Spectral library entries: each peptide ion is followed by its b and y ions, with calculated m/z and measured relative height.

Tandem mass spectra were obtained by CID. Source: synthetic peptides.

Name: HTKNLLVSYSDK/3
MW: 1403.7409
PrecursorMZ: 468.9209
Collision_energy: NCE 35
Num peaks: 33
147.113 2 y(1)
175.090 1 y(3)++
184.108 1 b(3)++
239.114 3 b(2)
241.130 1 b(4)++
262.140 2 y(2)
297.672 8 b(5)++
300.137 1 y(5)++
349.172 13 y(3)
349.671 13 y(6)++
354.214 42 b(6)++
367.209 5 b(3)
403.748 29 b(7)++
406.213 2 y(7)++
447.264 6 b(8)++
462.755 3 y(8)++
481.252 5 b(4)
512.235 17 y(4)
519.777 2 y(9)++
528.795 4 b(9)++
572.311 2 b(10)++
583.824 4 y(10)++
594.336 8 b(5)
599.267 84 y(5)
629.825 26 b(11)++
634.348 14 y(11)++
698.336 100 y(6)
707.420 6 b(6)
806.488 3 b(7)
811.420 11 y(7)
893.520 1 b(8)
924.504 1 y(8)
1038.547 1 y(9)

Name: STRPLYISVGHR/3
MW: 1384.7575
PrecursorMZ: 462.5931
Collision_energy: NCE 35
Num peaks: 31
156.593 3 y(2)++
173.098 2 b(3)++
175.119 14 y(1)
185.103 4 y(3)++
189.087 1 b(2)
234.638 9 y(4)++
278.154 21 y(5)++
278.166 21 b(5)++
312.178 9 y(2)
334.696 14 y(6)++
345.188 6 b(3)
359.698 15 b(6)++
369.199 92 y(3)
416.227 51 y(7)++
416.240 51 b(7)++
442.241 9 b(4)
468.268 41 y(4)
509.290 11 b(9)++
521.296 3 y(9)++
555.300 100 y(5)
555.325 100 b(5)
599.346 21 y(10)++
606.330 6 b(11)++
668.384 10 y(6)
718.388 59 b(6)
831.447 21 y(7)
831.472 21 b(7)
918.504 11 b(8)
944.531 1 y(8)
1017.573 2 b(9)
1074.594 1 b(10)

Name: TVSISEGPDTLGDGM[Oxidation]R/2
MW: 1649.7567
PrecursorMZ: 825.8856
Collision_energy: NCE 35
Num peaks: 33
288.155 4 b(3)
322.154 1 y(2)
379.176 11 y(3)
401.239 2 b(4)
440.695 1 y(8)++
488.271 4 b(5)
489.221 1 y(9)++
494.203 5 y(4)
517.732 2 y(10)++
551.224 38 y(5)
582.253 8 y(11)++
617.314 8 b(6)
625.770 20 y(12)++
664.308 15 y(6)
674.336 6 b(7)
682.312 17 y(13)++
725.828 66 y(14)++
765.356 12 y(7)
771.388 1 b(8)
880.383 2 y(8)
886.415 5 b(9)
977.436 59 y(9)
987.463 4 b(10)
1034.457 100 y(10)
1100.547 8 b(11)
1157.568 2 b(12)
1163.500 27 y(11)
1250.532 53 y(12)
1272.595 7 b(13)
1329.617 1 b(14)
1363.616 4 y(13)
1450.648 8 y(14)
1476.652 2 b(15)

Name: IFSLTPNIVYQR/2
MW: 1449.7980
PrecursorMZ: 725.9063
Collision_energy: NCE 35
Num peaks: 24
261.160 4 b(2)
303.178 2 y(2)
348.192 5 b(3)
445.248 3 y(7)++
461.276 2 b(4)
466.241 10 y(3)
495.772 4 y(8)++
552.314 1 y(9)++
562.324 10 b(5)
565.309 10 y(4)
595.830 7 y(10)++
659.376 1 b(6)
669.364 4 y(11)++
678.393 1 y(5)
792.436 2 y(6)
886.503 3 b(8)
889.489 100 y(7)
985.572 4 b(9)
990.537 41 y(8)
1103.621 6 y(9)
1148.635 1 b(10)
1190.653 21 y(10)
1276.694 1 b(11)
1337.721 1 y(11)

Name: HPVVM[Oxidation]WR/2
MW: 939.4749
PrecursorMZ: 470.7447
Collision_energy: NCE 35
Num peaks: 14
175.119 1 y(1)
217.132 1 b(4)++
235.119 18 b(2)
304.155 1 y(4)++
334.187 1 b(3)
361.198 1 y(2)
383.689 1 b(6)++
402.215 100 y(6)++
508.234 2 y(3)
580.291 1 b(5)
607.302 9 y(4)
706.370 20 y(5)
766.370 1 b(6)
803.423 31 y(6)

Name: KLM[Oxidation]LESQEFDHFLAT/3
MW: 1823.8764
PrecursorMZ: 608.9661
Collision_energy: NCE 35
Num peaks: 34
191.103 2 y(2)
195.114 1 b(3)++
242.186 1 b(2)
304.187 1 y(3)
316.178 1 b(5)++
352.174 1 y(6)++
359.694 1 b(6)++
389.222 1 b(3)
423.723 1 b(7)++
451.255 1 y(4)
488.244 3 b(8)++
490.230 1 y(8)++
502.306 2 b(4)
554.259 1 y(9)++
561.779 2 b(9)++
597.775 22 y(10)++
619.292 1 b(10)++
631.348 5 b(5)
662.296 1 y(11)++
687.822 3 b(11)++
703.341 1 y(6)
718.380 2 b(6)
761.356 11 b(12)++
792.356 1 y(13)++
817.898 93 b(13)++
846.439 4 b(7)
850.409 1 y(7)
853.416 100 b(14)++
975.482 4 b(8)
979.452 1 y(8)
1107.510 1 y(9)
1122.550 1 b(9)
1237.577 1 b(10)
1374.636 1 b(11)

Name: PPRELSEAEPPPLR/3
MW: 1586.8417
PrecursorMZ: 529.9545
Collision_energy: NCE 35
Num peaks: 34
175.119 1 y(1)
176.111 1 b(3)++
193.132 1 y(3)++
195.113 1 b(2)
241.658 7 y(4)++
288.203 1 y(2)
290.184 55 y(5)++
297.174 1 b(5)++
340.690 1 b(6)++
351.214 1 b(3)
385.256 10 y(3)
390.224 1 y(7)++
405.211 7 b(7)++
440.730 12 b(8)++
480.257 1 b(4)
482.309 22 y(4)
505.251 100 b(9)++
553.777 10 b(10)++
554.803 5 y(10)++
579.361 88 y(5)
593.341 2 b(5)
602.304 1 b(11)++
680.373 2 b(6)
697.375 1 y(12)++
707.372 1 b(13)++
708.404 7 y(6)
745.902 5 y(13)++
779.441 3 y(7)
809.415 6 b(7)
880.452 6 b(8)
908.484 1 y(8)
995.516 1 y(9)
1009.495 23 b(9)
1106.548 1 b(10)

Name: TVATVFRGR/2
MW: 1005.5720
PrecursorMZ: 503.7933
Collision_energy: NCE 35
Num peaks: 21
175.119 10 y(1)
201.123 49 b(2)
232.140 19 y(2)
268.159 3 y(4)++
272.160 16 b(3)
317.693 9 y(5)++
368.217 27 y(6)++
373.208 12 b(4)
388.227 7 b(7)++
388.242 7 y(3)
403.735 100 y(7)++
453.269 31 y(8)++
472.277 3 b(5)
535.310 30 y(4)
619.345 1 b(6)
634.378 27 y(5)
735.426 25 y(6)
775.446 14 b(7)
806.463 45 y(7)
832.468 17 b(8)
905.532 1 y(8)

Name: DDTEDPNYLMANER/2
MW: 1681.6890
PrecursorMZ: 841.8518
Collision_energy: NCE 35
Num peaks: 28
304.162 3 y(2)
332.109 5 b(3)
418.204 12 y(3)
461.151 6 b(4)
489.242 40 y(4)
505.740 1 y(8)++
554.266 5 y(9)++
576.178 26 b(5)
611.780 4 y(10)++
620.282 56 y(5)
673.231 1 b(6)
676.301 4 y(11)++
726.825 18 y(12)++
733.366 48 y(6)
784.338 2 y(13)++
787.274 6 b(7)
896.429 10 y(7)
950.337 29 b(8)
1010.472 4 y(8)
1063.422 32 b(9)
1107.525 100 y(9)
1194.462 25 b(10)
1222.552 43 y(10)
1265.499 12 b(11)
1351.595 4 y(11)
1379.542 3 b(12)
1452.642 1 y(12)
1508.585 2 b(13)

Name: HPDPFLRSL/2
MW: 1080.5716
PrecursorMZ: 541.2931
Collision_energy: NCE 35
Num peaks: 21
219.134 1 y(2)
235.119 37 b(2)
318.197 1 y(5)++
350.146 15 b(3)
354.179 1 b(6)++
366.724 14 y(6)++
375.235 1 y(3)
424.237 1 y(7)++
432.230 3 b(7)++
447.199 1 b(4)
472.764 56 y(8)++
475.746 6 b(8)++
488.319 2 y(4)
594.267 1 b(5)
635.388 2 y(5)
707.351 1 b(6)
732.440 100 y(6)
847.467 34 y(7)
863.452 1 b(7)
944.520 20 y(8)
950.484 1 b(8)

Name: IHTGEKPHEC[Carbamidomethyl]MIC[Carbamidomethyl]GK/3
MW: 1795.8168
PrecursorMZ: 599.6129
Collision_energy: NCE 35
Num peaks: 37
182.586 1 y(3)++
204.134 1 y(2)
205.113 1 b(4)++
239.128 1 y(4)++
251.150 22 b(2)
352.198 3 b(3)
364.165 5 y(3)
382.208 1 b(7)++
409.219 1 b(4)
449.185 2 y(7)++
450.738 1 b(8)++
477.249 2 y(4)
515.259 3 b(9)++
517.714 2 y(8)++
538.262 3 b(5)
566.241 7 y(9)++
595.275 1 b(10)++
608.289 1 y(5)
630.288 7 y(10)++
660.795 1 b(11)++
666.357 1 b(6)
694.810 2 y(11)++
717.337 2 b(12)++
723.320 28 y(12)++
763.410 1 b(7)
768.320 4 y(6)
773.844 100 y(13)++
797.352 2 b(13)++
825.863 4 b(14)++
842.374 3 y(14)++
897.363 4 y(7)
900.469 1 b(8)
1029.511 1 b(9)
1034.422 1 y(8)
1131.474 3 y(9)
1189.542 1 b(10)
1259.569 1 y(10)

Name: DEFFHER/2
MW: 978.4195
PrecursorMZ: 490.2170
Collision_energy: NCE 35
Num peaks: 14
175.119 20 y(1)
245.077 40 b(2)
294.648 4 y(4)++
304.162 20 y(2)
338.640 1 b(5)++
368.182 100 y(5)++
392.145 31 b(3)
432.704 45 y(6)++
441.220 69 y(3)
539.214 22 b(4)
588.289 79 y(4)
676.273 11 b(5)
735.357 57 y(5)
805.315 24 b(6)